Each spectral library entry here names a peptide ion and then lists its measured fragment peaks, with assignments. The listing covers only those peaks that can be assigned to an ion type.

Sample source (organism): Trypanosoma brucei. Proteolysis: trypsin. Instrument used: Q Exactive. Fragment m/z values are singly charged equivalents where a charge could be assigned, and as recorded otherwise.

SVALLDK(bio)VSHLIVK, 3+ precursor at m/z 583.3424
110.072	35	H immonium
129.103	97	y1-18
130.087	64	y1-17
147.113	156	y1
157.134	134	AL-28 internal
159.113	999	a2
185.129	103	AL internal
185.165	48	IV-28 internal
187.108	300	b2
213.160	11	IV internal
246.182	133	y2
258.146	136	b3
338.183	17	SHL internal
359.266	46	y3
451.267	17	SHLI internal
472.352	25	y4
569.279	10	DK(bio)V internal
696.442	159	y6
745.945	94	y11^2
795.506	66	y7
1149.693	78	y8
1264.706	124	y9
1377.793	345	y10
1561.915	342	y12
Match probability: 90%

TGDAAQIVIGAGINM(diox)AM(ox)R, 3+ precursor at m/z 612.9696
101.072	177	Q immonium
129.066	97	GA internal
131.082	77	a2
143.118	243	IG-28 internal
158.093	89	y1-17
159.077	143	b2
171.113	175	IG internal
175.119	306	y1
185.165	170	IV-28 internal
186.088	104	GAG internal
200.104	82	AQ internal
213.160	93	IV internal
242.151	94	QI internal
271.141	89	AAQ internal
274.103	174	b3
345.141	103	b4
384.223	69	AAQI internal
393.191	109	y3
398.168	113	b5-18
416.178	156	b5
492.225	89	y4-64
526.220	271	b6-18
544.238	448	b6
556.217	141	y4
606.268	659	y5-64
629.329	85	a7
639.309	148	b7-18
640.299	126	b7-17
657.320	729	b7
670.265	999	y5
719.352	164	y6-64
738.383	103	b8-18
756.388	599	b8
776.372	587	y7-64
783.347	114	y6
840.368	520	y7
847.411	228	y8-64
869.472	70	b9
904.432	849	y9-64
926.500	82	b10
968.430	725	y9
1017.518	422	y10-64
1081.514	330	y10
Match probability: 90%

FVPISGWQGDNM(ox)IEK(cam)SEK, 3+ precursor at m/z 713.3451
101.071	141	Q immonium
120.081	841	F immonium
129.102	287	y1-18
130.066	69	y2-17^2
130.087	122	y1-17
147.113	185	y1
159.092	377	W immonium
183.150	999	PI-28 internal
201.123	114	IS internal
211.145	272	PI internal
219.149	772	a2
247.143	184	b2
276.154	41	y2
298.176	137	PIS internal
331.139	42	SGW internal
355.198	55	PISG internal
363.189	173	y3
459.198	59	SGWQ internal
541.278	43	PISGW internal
548.303	136	y4
667.797	44	y11-17^2
669.336	42	PISGWQ internal
677.345	187	y5
790.430	46	y6
937.442	162	y16-18^2
1159.558	125	y10-64
1166.533	48	y9
1223.559	243	y10
1617.741	423	y14-64
1681.749	859	y14
1827.877	326	y16-64
1891.881	623	y16
Match probability: 90%